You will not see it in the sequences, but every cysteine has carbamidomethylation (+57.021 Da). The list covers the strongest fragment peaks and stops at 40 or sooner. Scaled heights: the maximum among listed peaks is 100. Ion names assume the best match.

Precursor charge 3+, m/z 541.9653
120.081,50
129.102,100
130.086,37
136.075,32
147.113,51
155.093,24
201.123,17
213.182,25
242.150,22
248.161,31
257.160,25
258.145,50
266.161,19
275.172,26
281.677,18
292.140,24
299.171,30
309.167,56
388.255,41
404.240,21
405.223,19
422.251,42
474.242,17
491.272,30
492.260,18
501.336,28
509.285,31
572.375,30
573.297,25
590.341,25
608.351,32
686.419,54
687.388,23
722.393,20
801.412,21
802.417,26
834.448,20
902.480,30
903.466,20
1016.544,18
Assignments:
ion	m/z
y(1)-H2O	129.102
b(2)	309.167
y(6)	686.419
y(1)	147.113
y(2)-NH3	258.145
b(3)	422.251
y(3)	388.255
y(1)-NH3	130.086
b(5)	608.351
b(4)	509.285
y(8)	902.480
b(4)-H2O	491.272
y(5)	572.375
int. NAL	299.171
y(4)	501.336
y(2)	275.172
y(2)-H2O	257.160
b(5)-H2O	590.341
b(2)-NH3	292.140
int. LQ	242.150
b(3)-H2O	404.240
b(6)	722.393
b(7)^2	405.223
b(4)-NH3	492.260
y(9)	1016.544
int. IS	201.123
Best match: HK(carb)ISVNSENALLQK (confidence 0.85)
Modified residues: carbamylation on K2; Precursor error: +0.0 ppm; Share of listed intensity explained: 71%; Bonds covered: 12 of 13; Protein match: NTR domain-containing protein (DPMN_128611, A0A9D4JWL6); Protein positions: 804-817; Protein's organism: Dreissena polymorpha; Observed mass: 1622.874 Da; Order not fixed by the main ion series: H1-K2

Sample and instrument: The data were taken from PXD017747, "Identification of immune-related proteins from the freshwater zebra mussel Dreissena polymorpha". Species: Dreissena polymorpha. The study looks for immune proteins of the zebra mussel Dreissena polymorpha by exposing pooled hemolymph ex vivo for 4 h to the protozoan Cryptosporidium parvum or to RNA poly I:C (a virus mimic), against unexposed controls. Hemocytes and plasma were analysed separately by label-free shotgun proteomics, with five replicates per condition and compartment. Enzyme used for proteolysis: trypsin. Acquisition was done on Q Exactive HF.